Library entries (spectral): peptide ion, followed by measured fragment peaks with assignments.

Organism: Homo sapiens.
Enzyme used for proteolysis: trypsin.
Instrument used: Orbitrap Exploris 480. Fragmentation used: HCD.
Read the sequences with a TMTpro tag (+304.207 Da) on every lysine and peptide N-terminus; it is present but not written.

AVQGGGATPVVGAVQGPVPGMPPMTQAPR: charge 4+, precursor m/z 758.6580
110.071;47
120.081;26
136.076;40
155.082;54 = internal-GP
169.134;52 = internal-PV-28
173.092;8 = internal-AT
175.119;27 = y1
183.149;7
186.087;9 = internal-QG
197.129;27 = internal-PV
226.155;10
228.134;18 = internal-VQ
230.170;20
233.180;8
255.145;7 = y2-17
286.122;9 = internal-PGM
296.197;11 = internal-PVV
302.193;11
305.215;17 = whole tag
322.189;11
330.704;18
337.188;8
353.219;8 = internal-PVVG
359.215;16
376.252;30 = b1
387.726;19
396.261;7
400.708;10 = y7^2
404.283;8
424.256;18 = internal-PVVGA
436.255;10
449.235;52 = y8^2
451.320;30
464.763;9
473.768;18
475.320;46 = b2
499.292;7
513.289;12
523.324;9 = internal-PVVGAV
538.972;8
548.373;29
572.315;10 = y5
603.379;28 = b3
614.385;14
640.869;8
644.847;18
660.400;12 = b4
703.354;9 = y6
706.438;13
708.403;8
717.422;13 = b5
774.443;35 = b6
800.409;39 = y7
817.486;8 = a7
845.480;33 = b7
880.434;11 = y8-17
897.461;100 = y8
902.504;8
928.517;12 = b8-18
946.528;51 = b8
1085.525;9 = y10
1182.577;68 = y11
1378.699;10 = y13
1435.716;12 = y14
Probability correct: 99%

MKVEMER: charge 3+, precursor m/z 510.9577
110.071;65
112.087;19 = imm. R-17
115.087;12
116.071;12
120.069;7
120.081;14
136.076;13
158.093;22 = y1-17
159.092;8
173.150;5
175.119;100 = y1
230.170;37
233.180;13
269.124;6
271.096;8
305.214;47 = whole tag
323.225;14
348.257;12
362.236;7
376.251;12
388.288;27
418.297;6
434.782;18 = b2^2
435.201;27 = y3
436.255;9 = b1
440.213;6
442.272;5
451.320;24
484.318;8 = b3^2
523.287;11
548.839;9 = b4^2
549.340;10 = b4^2+i
564.244;8 = y4
580.362;7
582.360;11
663.314;9 = y5
685.366;9
685.867;17
687.372;12
687.874;14
688.375;19
864.490;5
1144.566;5
1145.576;6
1147.575;6
1192.564;9
1193.565;13
1198.589;6
1199.590;10
1201.595;9
1203.604;15
1208.589;32
1210.589;62
1214.613;16
1216.613;41
1218.619;38
1220.627;58
1222.627;51
1237.579;5
1239.591;10
1244.603;11
1246.611;8
1248.616;8
1251.613;5
Probability correct: 99%

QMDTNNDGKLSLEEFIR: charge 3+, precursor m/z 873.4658
110.071;52
112.087;11 = imm. R-17
115.087;25
120.081;45 = imm. F
136.076;27
155.082;10
158.093;13 = y1-17
166.966;16
175.119;100 = y1
185.056;10
198.123;11
215.139;11
216.098;12
226.119;60
226.661;13
226.670;14
230.170;79
232.177;11
233.165;10
233.180;39
245.077;21
271.177;11 = y2-17
283.140;10
288.203;14 = y2
305.215;94 = whole tag
338.719;11
373.187;15
388.287;36
392.247;11
405.279;15 = a1
433.273;49 = b1
435.271;22 = y3
451.320;43
501.246;10
518.326;11
564.314;52 = b2
610.351;12
676.430;54
679.339;41 = b3
681.389;24
748.444;17 = y10^2
780.388;17 = b4
787.460;12
851.495;13
863.461;11 = b10^2
893.473;33 = y7
894.424;13 = b5
977.493;18
1006.560;19 = y8
1123.499;14 = b7
1197.552;11
1220.615;12
1229.623;13
1232.129;13
1318.717;12
1334.740;12
1335.750;22
1338.745;15
1340.755;33
1495.879;15 = y10
1785.914;16
2115.920;11
2389.417;11
2469.021;19
Probability correct: 99%

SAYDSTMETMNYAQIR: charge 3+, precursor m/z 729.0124
110.071;71
112.087;8 = imm. R-17
115.087;14
116.071;7
120.081;49
125.071;6
136.076;100 = imm. Y
153.066;7
155.082;11
157.097;11
158.093;19 = y1-17
159.092;14
171.077;10
175.119;72 = y1
183.149;7
185.092;8
199.108;6
200.103;7 = internal-AQ
205.101;11 = internal-TM-28
212.103;8
213.087;10
226.119;14
226.665;9
230.170;41
232.177;12
233.096;10 = internal-TM
233.180;18
246.091;7 = internal-MN
250.119;7 = internal-NY-28
272.172;6
278.114;7 = internal-NY
279.098;12 = internal-YD
288.203;13 = y2
305.215;51 = whole tag
323.225;19
349.151;8 = internal-NYA
388.288;29
392.246;20 = b1
416.262;13 = y3
418.299;14
451.320;51
461.304;7
463.284;58 = b2
487.299;20 = y4
548.372;6
562.355;7
579.379;7
580.364;8
598.353;8 = a3
626.346;32 = b3
650.362;16 = y5
676.432;12
741.374;50 = b4
762.433;11
764.406;34 = y6
810.396;26 = b5-18
828.404;19 = b5
895.443;22 = y7
911.443;33 = b6-18
929.454;19 = b6
996.495;26 = y8
1107.527;9 = y9-18
1125.534;22 = y9
1256.576;6 = y10
Probability correct: 99%